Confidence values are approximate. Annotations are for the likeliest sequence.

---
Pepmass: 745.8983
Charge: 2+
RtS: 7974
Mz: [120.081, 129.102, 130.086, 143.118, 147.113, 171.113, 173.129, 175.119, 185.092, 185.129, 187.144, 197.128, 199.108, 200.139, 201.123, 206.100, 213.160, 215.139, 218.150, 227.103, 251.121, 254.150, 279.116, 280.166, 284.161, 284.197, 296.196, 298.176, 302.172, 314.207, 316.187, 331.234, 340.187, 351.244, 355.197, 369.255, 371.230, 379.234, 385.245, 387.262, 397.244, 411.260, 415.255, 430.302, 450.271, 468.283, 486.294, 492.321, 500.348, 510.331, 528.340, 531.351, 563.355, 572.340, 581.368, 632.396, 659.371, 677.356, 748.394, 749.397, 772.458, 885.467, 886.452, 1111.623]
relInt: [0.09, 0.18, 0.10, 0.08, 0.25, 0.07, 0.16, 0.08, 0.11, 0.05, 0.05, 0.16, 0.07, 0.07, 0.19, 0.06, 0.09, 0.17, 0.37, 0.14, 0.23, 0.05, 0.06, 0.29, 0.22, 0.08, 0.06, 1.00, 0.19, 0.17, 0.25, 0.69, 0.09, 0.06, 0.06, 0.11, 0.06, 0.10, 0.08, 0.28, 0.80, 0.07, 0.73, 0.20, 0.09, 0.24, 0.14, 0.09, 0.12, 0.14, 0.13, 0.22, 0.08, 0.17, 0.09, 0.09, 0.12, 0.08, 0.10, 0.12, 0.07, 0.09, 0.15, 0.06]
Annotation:
imm(F) 120.08
y1-H2O 129.10
y1-NH3 130.09
y1 147.11
a2 251.12
b2 279.12
y6 572.34
y7 659.37
y8 772.46
Proposed peptide: MFTPELLSPAGSLK [good]
Mass error: -2.0 ppm
Matched intensity: 12%
Cleavages seen: 5 of 13
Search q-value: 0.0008
Protein match: Protease (PMI1590, B4EYA4)
Residues: 1-14
Taxon: Proteus mirabilis

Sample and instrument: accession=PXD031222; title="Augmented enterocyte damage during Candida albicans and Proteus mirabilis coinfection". Species listed for the study: Candida albicans and Proteus mirabilis HI4320. Recorded for this sample: strain: HI4320; medium: KBM cell culture medium; treatment: none (unconditioned medium); time: 5 h. Proteins were digested with trypsin. Instrument used: Q Exactive HF.